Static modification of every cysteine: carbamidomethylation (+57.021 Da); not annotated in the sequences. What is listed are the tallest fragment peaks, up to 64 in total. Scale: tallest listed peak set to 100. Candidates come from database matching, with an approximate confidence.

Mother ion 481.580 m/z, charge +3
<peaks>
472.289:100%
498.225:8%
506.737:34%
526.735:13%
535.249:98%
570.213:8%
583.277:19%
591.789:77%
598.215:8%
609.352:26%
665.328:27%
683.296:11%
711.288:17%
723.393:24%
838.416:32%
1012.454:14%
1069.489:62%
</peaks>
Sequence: IFIGHWPIDCGK, probability 0.90
PTMs: only the fixed ones; Elemental formula: C68H99N17O16S; Matched intensity: 59%; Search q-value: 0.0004; Protein match: (thale cress) hypothetical protein (AT9943_LOCUS2694, A0A7G2DZG5); Protein positions: 13-24; Observed mass: 1441.718 Da; Residues the ladder does not order: H5-K12
Fragment assignments:
506.737: y8^2
1069.489: y9
535.249: y9^2
591.789: y10^2
665.328: y11^2
498.225: y8-NH3^2
526.735: y9-NH3^2
583.277: y10-NH3^2

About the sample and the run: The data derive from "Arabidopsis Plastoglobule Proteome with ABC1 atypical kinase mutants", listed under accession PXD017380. The biological source of the sample is Arabidopsis thaliana. Thylakoids pelleted from leaf homogenate; plastoglobules released by sonication and floated on sucrose, lyophilized; SDS-PAGE, lanes cut into 7 or 9 slices, in-gel trypsin digestion; label-free nano-LC-MS/MS on Q Exactive. Conditions of this sample: strain: Col-0; time: 2.5 weeks growth; medium: soil, 16 hour photoperiod. Protein cleavage by trypsin. The mass spectrometer used for acquisition was Q Exactive.